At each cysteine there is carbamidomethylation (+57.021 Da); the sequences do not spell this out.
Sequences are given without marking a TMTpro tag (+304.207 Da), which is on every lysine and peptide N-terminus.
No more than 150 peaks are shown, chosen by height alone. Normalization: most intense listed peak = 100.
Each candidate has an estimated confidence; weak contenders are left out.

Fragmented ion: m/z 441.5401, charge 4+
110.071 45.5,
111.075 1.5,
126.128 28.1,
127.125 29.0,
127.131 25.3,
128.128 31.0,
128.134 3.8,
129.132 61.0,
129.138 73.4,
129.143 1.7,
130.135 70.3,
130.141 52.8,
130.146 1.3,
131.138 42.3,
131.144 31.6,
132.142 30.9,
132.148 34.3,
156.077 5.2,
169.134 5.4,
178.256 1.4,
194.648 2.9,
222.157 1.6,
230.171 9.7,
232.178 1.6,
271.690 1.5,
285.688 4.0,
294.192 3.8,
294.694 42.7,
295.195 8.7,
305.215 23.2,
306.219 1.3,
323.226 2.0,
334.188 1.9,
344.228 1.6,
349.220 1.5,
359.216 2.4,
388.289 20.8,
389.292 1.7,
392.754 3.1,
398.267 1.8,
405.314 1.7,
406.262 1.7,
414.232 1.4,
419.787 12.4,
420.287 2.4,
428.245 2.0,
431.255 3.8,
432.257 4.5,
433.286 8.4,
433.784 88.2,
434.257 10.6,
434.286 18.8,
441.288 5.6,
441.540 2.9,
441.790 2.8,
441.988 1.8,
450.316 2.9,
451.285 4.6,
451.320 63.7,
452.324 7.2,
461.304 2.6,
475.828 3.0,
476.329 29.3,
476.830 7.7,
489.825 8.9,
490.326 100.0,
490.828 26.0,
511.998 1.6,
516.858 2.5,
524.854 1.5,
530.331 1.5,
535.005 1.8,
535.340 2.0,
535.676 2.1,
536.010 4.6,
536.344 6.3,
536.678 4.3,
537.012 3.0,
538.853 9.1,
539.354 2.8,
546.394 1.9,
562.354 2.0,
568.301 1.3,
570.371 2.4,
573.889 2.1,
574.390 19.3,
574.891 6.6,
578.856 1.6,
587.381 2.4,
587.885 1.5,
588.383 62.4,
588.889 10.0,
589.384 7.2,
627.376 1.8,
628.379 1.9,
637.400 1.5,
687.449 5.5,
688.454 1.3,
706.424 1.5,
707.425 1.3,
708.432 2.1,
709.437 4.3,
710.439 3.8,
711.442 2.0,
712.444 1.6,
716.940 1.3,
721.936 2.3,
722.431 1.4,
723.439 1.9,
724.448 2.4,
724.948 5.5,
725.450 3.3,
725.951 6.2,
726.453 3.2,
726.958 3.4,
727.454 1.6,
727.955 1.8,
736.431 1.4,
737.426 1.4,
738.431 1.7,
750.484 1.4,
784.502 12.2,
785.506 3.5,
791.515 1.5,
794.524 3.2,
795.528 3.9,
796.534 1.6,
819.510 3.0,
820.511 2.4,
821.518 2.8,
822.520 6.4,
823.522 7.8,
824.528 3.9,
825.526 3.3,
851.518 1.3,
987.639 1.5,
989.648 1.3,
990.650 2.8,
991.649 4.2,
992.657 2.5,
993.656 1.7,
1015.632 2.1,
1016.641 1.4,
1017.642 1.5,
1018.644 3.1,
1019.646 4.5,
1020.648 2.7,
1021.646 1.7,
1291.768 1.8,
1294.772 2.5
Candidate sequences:
1. EKLPVHK (confidence 50%)
2. EKIPVHK (confidence 50%)
Measured neutral mass: 1762.131 Da
Assignments under the best match: 110.071 (immonium H), 111.075 (immonium H isotope), 126.128 (reporter), 127.125 (reporter), 127.131 (reporter), 128.128 (reporter), 128.134 (reporter), 129.132 (reporter), 129.138 (reporter), 129.143 (reporter), 130.135 (reporter), 130.141 (reporter), 130.146 (reporter), 131.138 (reporter), 131.144 (reporter), 132.142 (reporter), 132.148 (reporter), 294.694 (y2++), 295.195 (y2++ isotope), 305.215 (cleaved tag), 306.219 (cleaved tag isotope), 334.188 (internal PVH), 344.228 (y3++), 392.754 (y4++), 406.262 (a1), 433.784 (b2++), 434.257 (b1), 434.286 (b2++ isotope), 441.540 (p++++), 441.790 (p++++ isotope), 451.320 (y1), 452.324 (y1 isotope), 490.326 (b3++), 490.828 (b3++ isotope), 538.853 (b4++), 539.354 (b4++ isotope), 546.394 (internal KL), 570.371 (y2-H2O), 588.383 (y2), 589.384 (y2 isotope), 687.449 (y3), 688.454 (y3 isotope), 784.502 (y4), 785.506 (y4 isotope)

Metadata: Source species: Mus musculus. Recorded for this sample: material: heart. The protease used was trypsin. Fragmentation was carried out by HCD, with Orbitrap Fusion Lumos as the instrument.